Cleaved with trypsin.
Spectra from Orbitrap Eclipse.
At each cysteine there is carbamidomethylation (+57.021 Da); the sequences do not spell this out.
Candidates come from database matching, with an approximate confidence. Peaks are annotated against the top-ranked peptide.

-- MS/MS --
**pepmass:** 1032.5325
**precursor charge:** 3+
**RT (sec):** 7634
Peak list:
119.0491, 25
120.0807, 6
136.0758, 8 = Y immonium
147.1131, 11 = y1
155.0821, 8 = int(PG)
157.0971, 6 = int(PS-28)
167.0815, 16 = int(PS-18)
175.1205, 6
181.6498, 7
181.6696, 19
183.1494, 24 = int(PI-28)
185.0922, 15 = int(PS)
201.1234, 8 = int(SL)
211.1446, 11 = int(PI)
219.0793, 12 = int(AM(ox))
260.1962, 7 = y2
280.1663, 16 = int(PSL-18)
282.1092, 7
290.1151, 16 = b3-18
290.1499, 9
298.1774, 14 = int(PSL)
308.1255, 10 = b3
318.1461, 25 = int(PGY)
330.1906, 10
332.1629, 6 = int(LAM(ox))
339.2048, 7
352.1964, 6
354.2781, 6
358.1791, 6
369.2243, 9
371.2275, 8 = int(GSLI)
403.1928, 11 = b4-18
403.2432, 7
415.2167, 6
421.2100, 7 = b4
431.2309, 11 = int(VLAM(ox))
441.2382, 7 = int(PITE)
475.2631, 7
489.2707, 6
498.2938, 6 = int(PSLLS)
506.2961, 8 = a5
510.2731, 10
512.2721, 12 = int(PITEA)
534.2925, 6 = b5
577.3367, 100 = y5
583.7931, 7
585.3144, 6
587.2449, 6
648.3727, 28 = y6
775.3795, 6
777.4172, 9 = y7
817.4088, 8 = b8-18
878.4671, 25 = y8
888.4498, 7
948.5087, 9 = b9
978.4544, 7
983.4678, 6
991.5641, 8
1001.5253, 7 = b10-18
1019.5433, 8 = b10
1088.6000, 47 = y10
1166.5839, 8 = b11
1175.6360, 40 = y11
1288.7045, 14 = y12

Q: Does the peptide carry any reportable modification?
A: Yep: oxidation on M11.

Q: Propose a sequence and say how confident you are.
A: YGSLISDVLAM(ox)AASDPSLLSPITEAPGYLK
Probability: 0.99

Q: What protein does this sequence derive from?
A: Glycerol-3-phosphate dehydrogenase 2 (glpD2, P9WN79), residues 454 to 483.

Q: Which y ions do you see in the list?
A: y1, y2, y5, y6, y7, y8, y10, y11 and y12.

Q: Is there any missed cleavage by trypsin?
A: It has none.